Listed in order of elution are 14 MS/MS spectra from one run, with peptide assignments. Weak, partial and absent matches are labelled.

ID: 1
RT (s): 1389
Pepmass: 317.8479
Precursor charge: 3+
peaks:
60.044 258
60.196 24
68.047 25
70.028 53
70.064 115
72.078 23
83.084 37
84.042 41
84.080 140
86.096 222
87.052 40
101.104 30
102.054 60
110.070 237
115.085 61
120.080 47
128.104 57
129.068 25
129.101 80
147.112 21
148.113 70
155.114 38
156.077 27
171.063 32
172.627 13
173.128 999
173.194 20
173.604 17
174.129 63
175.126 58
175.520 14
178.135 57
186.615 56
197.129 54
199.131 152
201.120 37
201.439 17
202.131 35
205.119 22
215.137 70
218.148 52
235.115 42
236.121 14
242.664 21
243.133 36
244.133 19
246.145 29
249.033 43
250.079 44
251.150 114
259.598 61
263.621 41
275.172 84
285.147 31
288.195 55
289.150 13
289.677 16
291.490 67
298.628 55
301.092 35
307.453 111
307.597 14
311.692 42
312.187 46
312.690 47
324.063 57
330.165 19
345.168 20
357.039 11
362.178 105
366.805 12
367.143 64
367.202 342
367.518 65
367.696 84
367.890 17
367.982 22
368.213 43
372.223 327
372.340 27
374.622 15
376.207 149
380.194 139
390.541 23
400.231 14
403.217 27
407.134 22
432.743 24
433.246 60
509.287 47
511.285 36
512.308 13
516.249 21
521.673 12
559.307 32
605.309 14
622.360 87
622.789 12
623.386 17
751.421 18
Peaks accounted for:
y1 147.112
y2 218.148
y3 275.172
y4 372.223
y4²⁺ 186.615
y5 509.287
y6 622.360
y6²⁺ 311.692
y7 751.421
y7²⁺ 376.207
y8²⁺ 432.743
b2 201.120
b3 330.165
b7²⁺ 367.696
b8²⁺ 403.217
y1-H2O 129.101
y7-H2O²⁺ 367.202
a1 60.044
a2 173.128
int IE-CO 215.137
int IE 243.133
int LH 251.150
int ELH 380.194
immonium P 70.064
immonium K-NH3 84.080
immonium L/I 86.096
immonium E 102.054
immonium H 110.070
Assignment: SIELHPGAK
Confidence: confident, 99%

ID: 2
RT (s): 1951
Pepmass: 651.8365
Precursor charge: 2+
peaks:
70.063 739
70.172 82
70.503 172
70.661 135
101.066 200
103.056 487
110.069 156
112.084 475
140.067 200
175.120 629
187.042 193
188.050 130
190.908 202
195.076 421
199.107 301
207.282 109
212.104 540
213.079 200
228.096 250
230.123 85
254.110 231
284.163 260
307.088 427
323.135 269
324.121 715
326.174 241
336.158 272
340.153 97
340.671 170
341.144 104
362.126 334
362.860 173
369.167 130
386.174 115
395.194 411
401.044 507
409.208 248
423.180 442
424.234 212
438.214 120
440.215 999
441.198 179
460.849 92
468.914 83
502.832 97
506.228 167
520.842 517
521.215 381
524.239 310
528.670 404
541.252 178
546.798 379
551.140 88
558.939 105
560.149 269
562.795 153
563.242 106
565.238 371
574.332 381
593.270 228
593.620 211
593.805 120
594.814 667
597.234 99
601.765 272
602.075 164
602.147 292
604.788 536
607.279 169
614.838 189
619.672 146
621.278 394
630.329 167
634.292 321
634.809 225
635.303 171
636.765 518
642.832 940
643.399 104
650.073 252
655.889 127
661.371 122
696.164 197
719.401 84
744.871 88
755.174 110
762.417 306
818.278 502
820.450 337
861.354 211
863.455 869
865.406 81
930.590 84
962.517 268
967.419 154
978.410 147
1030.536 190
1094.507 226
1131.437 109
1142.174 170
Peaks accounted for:
y1 175.120
y4 574.332
y5 661.371
y6 762.417
y7 863.455
y8 962.517
y10²⁺ 594.814
b2 212.104
b3 341.144
b4 440.215
b5 541.252
b2-NH3 195.076
b3-H2O 323.135
b3-NH3 324.121
b4-NH3 423.180
b5-NH3 524.239
precursor-H2O²⁺ 642.832
int PEV 326.174
immonium P 70.063
Assignment: NPEVTTSDK[Carbamyl]LR
Confidence: fairly confident, 90%

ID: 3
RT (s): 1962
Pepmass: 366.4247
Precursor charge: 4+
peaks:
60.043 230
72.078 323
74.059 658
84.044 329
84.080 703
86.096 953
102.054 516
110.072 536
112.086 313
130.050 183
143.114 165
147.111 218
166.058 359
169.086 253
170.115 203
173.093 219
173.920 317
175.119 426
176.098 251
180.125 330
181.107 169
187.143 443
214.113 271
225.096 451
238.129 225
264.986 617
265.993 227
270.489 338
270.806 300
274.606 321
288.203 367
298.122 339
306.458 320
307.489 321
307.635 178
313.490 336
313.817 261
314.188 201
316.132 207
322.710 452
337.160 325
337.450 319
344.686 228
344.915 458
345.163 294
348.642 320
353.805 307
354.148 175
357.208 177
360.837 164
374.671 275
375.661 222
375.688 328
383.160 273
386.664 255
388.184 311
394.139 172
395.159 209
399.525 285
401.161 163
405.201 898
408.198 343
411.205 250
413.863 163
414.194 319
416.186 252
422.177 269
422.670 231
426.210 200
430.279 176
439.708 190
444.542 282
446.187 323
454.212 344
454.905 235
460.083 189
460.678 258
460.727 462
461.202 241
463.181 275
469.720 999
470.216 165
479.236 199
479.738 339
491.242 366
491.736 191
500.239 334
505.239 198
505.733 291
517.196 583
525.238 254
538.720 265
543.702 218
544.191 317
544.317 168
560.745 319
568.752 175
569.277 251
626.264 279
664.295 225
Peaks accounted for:
y1 175.119
y2 288.203
y3²⁺ 180.125
y4 430.279
y5 544.317
y9²⁺ 469.720
y10²⁺ 505.239
y12²⁺ 569.277
b2 225.096
b5 454.212
b6 525.238
b11²⁺ 517.196
y9-NH3²⁺ 461.202
a1 60.043
a5 426.210
immonium T 74.059
immonium L/I 86.096
immonium H 110.072
immonium R-NH3 112.086
Assignment: SHTGAAEGGINAALR + a calcium ion in place of two protons (+37.947 Da) (site open)
Confidence: fairly confident, 90%

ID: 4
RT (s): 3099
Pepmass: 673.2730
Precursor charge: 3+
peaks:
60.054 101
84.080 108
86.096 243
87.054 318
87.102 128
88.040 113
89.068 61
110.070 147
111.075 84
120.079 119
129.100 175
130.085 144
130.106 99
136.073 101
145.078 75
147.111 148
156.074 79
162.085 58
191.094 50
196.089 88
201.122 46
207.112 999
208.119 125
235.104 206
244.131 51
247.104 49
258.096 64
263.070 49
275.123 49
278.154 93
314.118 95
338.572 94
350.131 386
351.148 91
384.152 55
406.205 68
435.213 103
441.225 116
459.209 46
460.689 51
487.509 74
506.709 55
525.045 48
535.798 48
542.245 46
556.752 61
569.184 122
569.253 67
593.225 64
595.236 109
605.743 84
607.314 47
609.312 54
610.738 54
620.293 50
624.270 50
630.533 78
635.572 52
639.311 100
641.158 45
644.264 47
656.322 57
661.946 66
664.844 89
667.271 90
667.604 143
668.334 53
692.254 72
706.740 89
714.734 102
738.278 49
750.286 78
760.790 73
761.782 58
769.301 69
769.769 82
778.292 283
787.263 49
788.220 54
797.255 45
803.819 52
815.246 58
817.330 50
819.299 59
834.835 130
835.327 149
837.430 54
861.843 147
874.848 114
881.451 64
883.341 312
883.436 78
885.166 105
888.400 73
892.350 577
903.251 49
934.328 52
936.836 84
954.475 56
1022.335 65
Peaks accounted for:
y1 147.111
y5 607.314
y7²⁺ 441.225
y10²⁺ 610.738
y13²⁺ 778.292
y14²⁺ 834.835
y15²⁺ 892.350
y15³⁺ 595.236
b2 235.104
b3 350.131
b9 1022.335
y1-H2O 129.100
y1-NH3 130.085
y13-H2O²⁺ 769.301
y13-NH3²⁺ 769.769
y15-H2O²⁺ 883.341
b14-H2O²⁺ 819.299
a2 207.112
precursor-H2O³⁺ 667.271
precursor-NH3³⁺ 667.604
int HH 275.123
immonium K-NH3 84.080
immonium L/I 86.096
immonium D 88.040
immonium H 110.070
immonium F 120.079
immonium Y 136.073
Assignment: SFDIGYDGEDHHIMSEK with a potassium ion in place of a proton (+37.956 Da) (unlocalised)
Confidence: fairly confident, 90%

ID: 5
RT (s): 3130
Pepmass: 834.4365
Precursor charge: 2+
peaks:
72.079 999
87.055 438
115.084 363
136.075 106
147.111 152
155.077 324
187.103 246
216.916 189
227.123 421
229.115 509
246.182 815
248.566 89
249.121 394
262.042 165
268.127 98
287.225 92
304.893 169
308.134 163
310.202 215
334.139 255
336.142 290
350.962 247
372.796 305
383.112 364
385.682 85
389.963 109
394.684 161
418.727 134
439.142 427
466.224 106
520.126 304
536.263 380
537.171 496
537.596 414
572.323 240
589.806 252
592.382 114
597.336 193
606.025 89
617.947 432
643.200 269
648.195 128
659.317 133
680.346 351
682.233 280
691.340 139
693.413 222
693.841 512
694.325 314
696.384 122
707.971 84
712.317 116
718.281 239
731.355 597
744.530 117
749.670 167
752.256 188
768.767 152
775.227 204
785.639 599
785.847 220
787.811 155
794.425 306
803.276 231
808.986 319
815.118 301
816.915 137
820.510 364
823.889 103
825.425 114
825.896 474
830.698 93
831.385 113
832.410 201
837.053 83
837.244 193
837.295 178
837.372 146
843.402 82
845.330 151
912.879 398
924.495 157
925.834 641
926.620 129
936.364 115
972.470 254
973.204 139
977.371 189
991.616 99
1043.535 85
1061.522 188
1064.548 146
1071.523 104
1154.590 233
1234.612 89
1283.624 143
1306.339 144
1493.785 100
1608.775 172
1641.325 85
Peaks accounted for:
y1 147.111
y2 246.182
y5 597.336
y6 696.384
y7 825.425
y8 924.495
y10 1154.590
y11 1283.624
b7 843.402
b8 972.470
b9 1071.523
b9²⁺ 536.263
b10 1234.612
b11-H2O²⁺ 659.317
precursor-NH3²⁺ 825.896
immonium V 72.079
immonium Y 136.075
Assignment: RIDEETVEVYTSVK
Confidence: confident, 99%

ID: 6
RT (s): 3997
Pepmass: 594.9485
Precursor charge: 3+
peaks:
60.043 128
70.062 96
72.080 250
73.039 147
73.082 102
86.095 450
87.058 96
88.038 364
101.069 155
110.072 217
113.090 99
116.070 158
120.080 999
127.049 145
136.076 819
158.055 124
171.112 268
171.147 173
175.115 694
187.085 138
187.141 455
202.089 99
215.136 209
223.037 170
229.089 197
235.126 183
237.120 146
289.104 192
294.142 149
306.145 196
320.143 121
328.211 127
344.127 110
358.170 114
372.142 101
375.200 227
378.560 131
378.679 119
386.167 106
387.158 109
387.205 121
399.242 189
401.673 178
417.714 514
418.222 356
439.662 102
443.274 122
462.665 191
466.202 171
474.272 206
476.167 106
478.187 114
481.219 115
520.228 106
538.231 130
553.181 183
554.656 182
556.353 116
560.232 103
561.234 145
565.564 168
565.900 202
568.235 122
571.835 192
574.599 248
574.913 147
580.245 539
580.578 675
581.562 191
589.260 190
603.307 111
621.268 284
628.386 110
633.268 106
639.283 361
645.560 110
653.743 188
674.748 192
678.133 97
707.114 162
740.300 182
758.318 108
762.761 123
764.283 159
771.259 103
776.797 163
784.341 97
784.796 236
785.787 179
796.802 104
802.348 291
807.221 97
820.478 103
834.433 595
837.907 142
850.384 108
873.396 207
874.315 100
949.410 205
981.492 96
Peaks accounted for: no assignments
Assignment: unassigned

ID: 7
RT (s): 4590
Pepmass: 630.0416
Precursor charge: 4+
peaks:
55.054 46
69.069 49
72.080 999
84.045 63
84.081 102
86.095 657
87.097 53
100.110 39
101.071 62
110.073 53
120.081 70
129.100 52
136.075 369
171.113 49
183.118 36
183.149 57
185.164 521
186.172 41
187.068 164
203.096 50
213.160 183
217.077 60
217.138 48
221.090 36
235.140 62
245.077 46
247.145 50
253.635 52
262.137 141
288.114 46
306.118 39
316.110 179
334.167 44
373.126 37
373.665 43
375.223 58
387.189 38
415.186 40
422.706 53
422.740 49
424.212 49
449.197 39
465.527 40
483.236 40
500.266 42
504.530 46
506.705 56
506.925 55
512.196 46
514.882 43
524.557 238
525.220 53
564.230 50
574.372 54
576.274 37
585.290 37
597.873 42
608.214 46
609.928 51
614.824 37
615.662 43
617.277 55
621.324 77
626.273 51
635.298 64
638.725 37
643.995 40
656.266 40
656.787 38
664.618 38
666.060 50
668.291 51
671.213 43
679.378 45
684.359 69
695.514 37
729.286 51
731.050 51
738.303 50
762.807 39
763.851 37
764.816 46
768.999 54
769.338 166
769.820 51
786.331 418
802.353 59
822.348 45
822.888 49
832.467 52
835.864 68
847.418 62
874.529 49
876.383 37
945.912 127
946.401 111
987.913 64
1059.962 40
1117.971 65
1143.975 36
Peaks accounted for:
y2 262.137
y3 375.223
y4²⁺ 253.635
y5 635.298
y13²⁺ 786.331
y14²⁺ 835.864
y16²⁺ 945.912
y18²⁺ 1059.962
b2 213.160
b7 684.359
b8 847.418
y12-NH3²⁺ 729.286
y20-H2O²⁺ 1143.975
a2 185.164
int VA 171.113
int GY 221.090
int DE 245.077
immonium V 72.080
immonium E-H2O 84.045
immonium K-NH3 84.081
immonium L/I 86.095
immonium Q 101.071
immonium Y 136.075
Assignment: IVADEVGYVPLSEDTQQEMLDK, carrying a calcium ion in place of two protons (+37.947 Da) at an undetermined site
Confidence: tentative, 40%
Lower-ranked matches: anything else (tentative, 60%)

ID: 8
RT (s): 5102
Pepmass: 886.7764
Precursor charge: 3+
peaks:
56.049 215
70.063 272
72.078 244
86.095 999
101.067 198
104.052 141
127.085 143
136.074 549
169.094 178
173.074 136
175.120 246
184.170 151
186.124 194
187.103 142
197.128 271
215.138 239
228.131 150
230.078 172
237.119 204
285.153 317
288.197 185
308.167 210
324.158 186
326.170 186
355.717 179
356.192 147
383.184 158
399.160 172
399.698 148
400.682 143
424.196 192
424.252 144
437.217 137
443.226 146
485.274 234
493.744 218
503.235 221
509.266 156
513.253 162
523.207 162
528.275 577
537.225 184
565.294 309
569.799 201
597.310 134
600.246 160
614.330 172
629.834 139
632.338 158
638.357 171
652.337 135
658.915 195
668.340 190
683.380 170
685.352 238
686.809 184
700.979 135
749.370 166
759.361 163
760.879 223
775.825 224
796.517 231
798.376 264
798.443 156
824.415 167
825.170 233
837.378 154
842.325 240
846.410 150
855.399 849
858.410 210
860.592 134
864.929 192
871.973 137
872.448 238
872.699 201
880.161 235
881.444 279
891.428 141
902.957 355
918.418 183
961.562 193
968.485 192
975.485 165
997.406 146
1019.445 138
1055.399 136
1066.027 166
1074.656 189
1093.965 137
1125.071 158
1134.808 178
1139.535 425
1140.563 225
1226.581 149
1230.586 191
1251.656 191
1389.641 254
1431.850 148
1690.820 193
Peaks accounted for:
y1 175.120
y3 437.217
y6 798.376
y6²⁺ 399.698
y7 855.399
y8 968.485
y10 1139.535
y11 1226.581
y12 1389.641
b2 228.131
b3 356.192
b4 443.226
b5 614.330
b6 685.352
b7 798.443
b9²⁺ 528.275
b15 1690.820
y7-H2O 837.378
y12-NH3²⁺ 686.809
y15-NH3²⁺ 858.410
b5-NH3 597.310
b6-NH3 668.340
b11-H2O 1251.656
int GNL 285.153
immonium P 70.063
immonium L/I 86.095
immonium Y 136.074
Assignment: LNQSK[Carbamyl]AIQEITYSGNLGPYTFDR
Confidence: fairly confident, 90%

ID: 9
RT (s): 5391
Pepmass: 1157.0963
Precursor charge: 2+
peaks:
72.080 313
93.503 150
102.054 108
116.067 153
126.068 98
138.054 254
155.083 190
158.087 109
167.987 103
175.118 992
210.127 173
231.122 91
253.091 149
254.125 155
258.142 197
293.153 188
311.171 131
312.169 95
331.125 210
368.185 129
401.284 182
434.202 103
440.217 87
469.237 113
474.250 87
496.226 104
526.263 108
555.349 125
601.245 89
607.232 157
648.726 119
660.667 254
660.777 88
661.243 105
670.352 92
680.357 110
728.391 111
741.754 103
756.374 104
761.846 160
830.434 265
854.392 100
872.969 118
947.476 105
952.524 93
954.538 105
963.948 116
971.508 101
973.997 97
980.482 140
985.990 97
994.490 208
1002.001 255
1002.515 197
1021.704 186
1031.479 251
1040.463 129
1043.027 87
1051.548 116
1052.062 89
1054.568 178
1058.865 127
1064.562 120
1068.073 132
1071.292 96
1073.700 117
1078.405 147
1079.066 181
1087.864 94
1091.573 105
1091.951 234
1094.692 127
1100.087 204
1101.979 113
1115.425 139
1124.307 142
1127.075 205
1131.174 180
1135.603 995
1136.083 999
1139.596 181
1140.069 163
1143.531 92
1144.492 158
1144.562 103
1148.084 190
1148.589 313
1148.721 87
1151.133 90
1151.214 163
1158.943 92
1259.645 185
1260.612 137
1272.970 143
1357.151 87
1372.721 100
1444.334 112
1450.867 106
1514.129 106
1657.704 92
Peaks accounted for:
y1 175.118
y3 401.284
y7 830.434
y11 1259.645
y12 1372.721
y18²⁺ 1002.001
y19²⁺ 1051.548
y20²⁺ 1100.087
b3 311.171
b5 469.237
b6 526.263
b10 1054.568
y19-NH3²⁺ 1043.027
y20-NH3²⁺ 1091.573
precursor-H2O²⁺ 1148.084
precursor-NH3²⁺ 1148.589
immonium V 72.080
immonium E 102.054
Assignment: NPVGTGPFK[Carbamyl]LSNLDDANEIIR
Confidence: tentative, 40%
Lower-ranked matches: anything else (tentative, 60%)

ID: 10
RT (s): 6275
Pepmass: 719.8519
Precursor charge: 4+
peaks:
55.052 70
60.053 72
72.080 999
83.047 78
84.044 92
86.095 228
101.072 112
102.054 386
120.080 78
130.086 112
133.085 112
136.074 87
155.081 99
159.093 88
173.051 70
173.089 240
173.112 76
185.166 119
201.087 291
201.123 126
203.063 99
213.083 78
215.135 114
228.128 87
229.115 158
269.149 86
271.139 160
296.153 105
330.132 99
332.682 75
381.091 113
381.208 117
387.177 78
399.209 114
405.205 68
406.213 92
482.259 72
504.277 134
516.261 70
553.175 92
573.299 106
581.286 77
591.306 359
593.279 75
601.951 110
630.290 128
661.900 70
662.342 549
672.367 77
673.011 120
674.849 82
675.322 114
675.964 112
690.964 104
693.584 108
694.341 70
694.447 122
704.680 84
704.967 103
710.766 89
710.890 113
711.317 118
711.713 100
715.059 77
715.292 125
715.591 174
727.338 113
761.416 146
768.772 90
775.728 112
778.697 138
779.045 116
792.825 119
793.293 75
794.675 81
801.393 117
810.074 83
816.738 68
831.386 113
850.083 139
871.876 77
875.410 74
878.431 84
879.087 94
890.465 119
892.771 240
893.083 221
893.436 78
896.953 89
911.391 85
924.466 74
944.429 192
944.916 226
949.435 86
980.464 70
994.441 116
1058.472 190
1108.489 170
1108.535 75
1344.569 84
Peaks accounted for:
y3 405.205
y4 504.277
y5 591.306
y5²⁺ 296.153
y6 662.342
y7 761.416
y7²⁺ 381.208
y8 890.465
y24³⁺ 892.771
b2 201.087
b3 330.132
b17²⁺ 944.429
b19²⁺ 1058.472
y5-H2O 573.299
a2 173.089
precursor-NH3⁴⁺ 715.591
immonium V 72.080
immonium E-H2O 84.044
immonium L/I 86.095
immonium E 102.054
immonium W 159.093
Assignment: AEETLAGVHWVEVEELGVEVASVETR + a potassium ion in place of a proton (+37.956 Da) (site open)
Confidence: tentative, 40%
Lower-ranked matches: anything else (tentative, 60%)

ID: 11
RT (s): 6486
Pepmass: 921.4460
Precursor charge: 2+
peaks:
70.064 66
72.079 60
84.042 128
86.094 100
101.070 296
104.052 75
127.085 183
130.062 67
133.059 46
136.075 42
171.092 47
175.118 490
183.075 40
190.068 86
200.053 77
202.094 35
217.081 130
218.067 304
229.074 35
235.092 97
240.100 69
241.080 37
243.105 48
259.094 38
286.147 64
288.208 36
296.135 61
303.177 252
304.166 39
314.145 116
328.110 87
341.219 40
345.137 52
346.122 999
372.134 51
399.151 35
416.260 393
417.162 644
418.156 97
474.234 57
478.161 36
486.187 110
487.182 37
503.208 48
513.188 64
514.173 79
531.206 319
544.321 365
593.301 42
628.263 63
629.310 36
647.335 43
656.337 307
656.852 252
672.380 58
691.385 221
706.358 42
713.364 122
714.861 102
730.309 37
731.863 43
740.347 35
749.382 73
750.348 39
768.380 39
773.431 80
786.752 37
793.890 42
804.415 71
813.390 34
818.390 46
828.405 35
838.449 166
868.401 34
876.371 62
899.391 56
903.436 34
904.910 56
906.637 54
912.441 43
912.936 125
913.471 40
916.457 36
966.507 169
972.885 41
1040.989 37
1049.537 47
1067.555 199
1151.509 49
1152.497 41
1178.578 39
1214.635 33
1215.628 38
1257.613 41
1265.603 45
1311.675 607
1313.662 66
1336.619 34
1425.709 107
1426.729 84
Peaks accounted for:
y1 175.118
y2 303.177
y3 416.260
y4 544.321
y5 691.385
y6 838.449
y7 966.507
y8 1067.555
y9 1214.635
y10 1311.675
y10²⁺ 656.337
y11 1425.709
y11²⁺ 713.364
b2 217.081
b3 346.122
b4 417.162
b5 531.206
b6 628.263
b8 876.371
b10 1151.509
y2-NH3 286.147
y8-H2O 1049.537
y10-H2O²⁺ 647.335
y13-H2O²⁺ 804.415
b3-H2O 328.110
b4-H2O 399.151
b5-H2O 513.188
b5-NH3 514.173
a5 503.208
precursor-H2O²⁺ 912.441
precursor-NH3²⁺ 912.936
int EQ[Deamidated]-H2O 241.080
int EQ[Deamidated] 259.094
int PFTQ 474.234
immonium P 70.064
immonium L/I 86.094
immonium Q 101.070
Assignment: SEQ[Deamidated]ANPFTQFFQLQR
Confidence: confident, 98%

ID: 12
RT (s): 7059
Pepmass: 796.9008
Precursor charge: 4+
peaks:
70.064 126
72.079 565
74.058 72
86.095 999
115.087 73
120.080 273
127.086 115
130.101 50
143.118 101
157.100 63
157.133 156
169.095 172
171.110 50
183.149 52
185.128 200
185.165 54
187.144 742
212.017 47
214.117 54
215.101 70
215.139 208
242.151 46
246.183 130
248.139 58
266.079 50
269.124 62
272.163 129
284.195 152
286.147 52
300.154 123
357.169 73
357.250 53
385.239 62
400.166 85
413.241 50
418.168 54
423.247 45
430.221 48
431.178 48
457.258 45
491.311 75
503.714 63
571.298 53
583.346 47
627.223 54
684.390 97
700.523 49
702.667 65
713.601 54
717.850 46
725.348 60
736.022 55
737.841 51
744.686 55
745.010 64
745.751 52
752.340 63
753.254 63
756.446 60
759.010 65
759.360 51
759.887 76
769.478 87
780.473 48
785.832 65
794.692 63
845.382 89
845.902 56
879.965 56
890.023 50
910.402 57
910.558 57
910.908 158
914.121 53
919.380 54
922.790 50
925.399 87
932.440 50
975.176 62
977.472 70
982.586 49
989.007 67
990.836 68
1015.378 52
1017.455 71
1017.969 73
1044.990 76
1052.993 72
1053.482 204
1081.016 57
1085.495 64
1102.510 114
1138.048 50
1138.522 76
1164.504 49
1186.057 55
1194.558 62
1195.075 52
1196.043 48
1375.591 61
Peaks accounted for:
y2 246.183
y8 1053.482
y17²⁺ 1052.993
y18²⁺ 1102.510
y19²⁺ 1138.048
y19³⁺ 759.010
y20²⁺ 1194.558
y26³⁺ 990.836
b2 215.139
b3 272.163
b4 385.239
b6 571.298
b7 684.390
b9 910.558
y20-NH3²⁺ 1186.057
a2 187.144
a4 357.250
int LGI 284.195
int IGE 300.154
int IGEL 413.241
immonium V 72.079
immonium L/I 86.095
Assignment: TLGIGELIIAVNKMDVVDYSEDK[Carbamyl]YNDVK
Confidence: doubtful, 15%
Lower-ranked matches: TLGIGELIIAVNK[Carbamyl]MDVVDYSEDKYNDVK (doubtful, 15%); TLGIGELIIAVNKMDVVDYSEDKYNDVK[Carbamyl] (doubtful, 10%); anything else (tentative, 60%)

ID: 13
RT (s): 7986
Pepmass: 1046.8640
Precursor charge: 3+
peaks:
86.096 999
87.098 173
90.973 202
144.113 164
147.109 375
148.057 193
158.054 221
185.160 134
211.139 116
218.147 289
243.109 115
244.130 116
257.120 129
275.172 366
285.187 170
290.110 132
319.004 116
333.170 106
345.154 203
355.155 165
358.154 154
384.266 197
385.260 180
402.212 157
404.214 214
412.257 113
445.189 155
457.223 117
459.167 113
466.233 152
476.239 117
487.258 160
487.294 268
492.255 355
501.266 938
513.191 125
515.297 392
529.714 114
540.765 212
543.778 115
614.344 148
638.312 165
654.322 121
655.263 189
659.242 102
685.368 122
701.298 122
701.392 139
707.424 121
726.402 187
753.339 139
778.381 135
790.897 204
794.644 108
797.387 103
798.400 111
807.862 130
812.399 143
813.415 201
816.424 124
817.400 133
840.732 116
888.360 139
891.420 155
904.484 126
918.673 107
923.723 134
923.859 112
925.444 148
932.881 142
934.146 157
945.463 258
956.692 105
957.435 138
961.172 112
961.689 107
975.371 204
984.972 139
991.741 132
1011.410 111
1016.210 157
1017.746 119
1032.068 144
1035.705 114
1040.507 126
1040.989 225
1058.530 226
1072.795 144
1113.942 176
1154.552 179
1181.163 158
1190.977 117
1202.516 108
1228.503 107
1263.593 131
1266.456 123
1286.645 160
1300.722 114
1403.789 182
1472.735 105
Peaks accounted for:
y2 218.147
y3 275.172
y4 404.214
y5 501.266
y6 614.344
y7 701.392
y8 816.424
y9 945.463
y10 1058.530
y12 1286.645
b2 285.187
b3 384.266
b4 515.297
b6 726.402
b7 813.415
b18²⁺ 1040.989
y8-H2O 798.400
y10-H2O 1040.507
y18-H2O²⁺ 984.972
y21-H2O²⁺ 1154.552
b14-NH3²⁺ 797.387
int LEDS 445.189
int PNSPEL 638.312
immonium L/I 86.096
immonium L/I+i 87.098
Assignment: IK[Carbamyl]VMPNSPELDLDDLEDLLEDSLPEGAK
Confidence: tentative, 55%
Lower-ranked matches: [Carbamyl]-IKVMPNSPELDLDDLEDLLEDSLPEGAK (doubtful, 30%)

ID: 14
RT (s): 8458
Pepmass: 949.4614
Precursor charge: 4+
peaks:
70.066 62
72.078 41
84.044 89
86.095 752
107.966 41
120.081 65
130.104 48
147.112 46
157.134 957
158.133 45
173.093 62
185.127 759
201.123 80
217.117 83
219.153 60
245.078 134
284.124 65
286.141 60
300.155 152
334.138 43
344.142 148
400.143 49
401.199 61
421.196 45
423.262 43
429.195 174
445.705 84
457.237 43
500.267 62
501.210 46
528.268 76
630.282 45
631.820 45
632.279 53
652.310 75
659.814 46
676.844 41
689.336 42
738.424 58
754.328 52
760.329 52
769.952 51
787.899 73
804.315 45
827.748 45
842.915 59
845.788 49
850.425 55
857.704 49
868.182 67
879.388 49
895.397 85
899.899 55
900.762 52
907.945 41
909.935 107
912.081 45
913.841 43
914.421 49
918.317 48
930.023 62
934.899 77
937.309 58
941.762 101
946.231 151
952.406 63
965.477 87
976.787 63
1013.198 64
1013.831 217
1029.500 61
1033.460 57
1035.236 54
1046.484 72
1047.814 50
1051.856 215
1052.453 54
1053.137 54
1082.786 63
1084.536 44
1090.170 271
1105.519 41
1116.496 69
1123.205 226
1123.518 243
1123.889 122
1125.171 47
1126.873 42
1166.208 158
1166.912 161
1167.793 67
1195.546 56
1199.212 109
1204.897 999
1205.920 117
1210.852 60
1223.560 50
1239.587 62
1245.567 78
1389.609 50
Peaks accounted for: no assignments
Assignment: no peptide assigned

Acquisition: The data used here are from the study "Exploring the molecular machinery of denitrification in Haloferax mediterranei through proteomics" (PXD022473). Species sampled: Haloferax mediterranei ATCC 33500. The study characterises the membrane proteome of the haloarchaeon Haloferax mediterranei grown anaerobically with nitrate (denitrifying conditions). Membranes were solubilised with Triton X-100 into micelles, which were enriched for denitrification enzymes by two anion-exchange chromatography steps, and the crude extract and eluates were analysed by LC-MS/MS. Experimental condition: strain: R-4 (ATCC 33500); material: membrane fraction (detergent micelles); genotype: wild type; treatment: anaerobic with 50 mM nitrate (denitrifying); time: 6 days anaerobic incubation; medium: 20% salt water with 0.5% yeast extract; extract: Triton X-100 solubilised membrane proteins; method: reversed-phase peptide LC, positive ESI QTOF, Auto MS/MS. Proteins were proteolysed with trypsin. Tandem mass spectra were obtained by CID.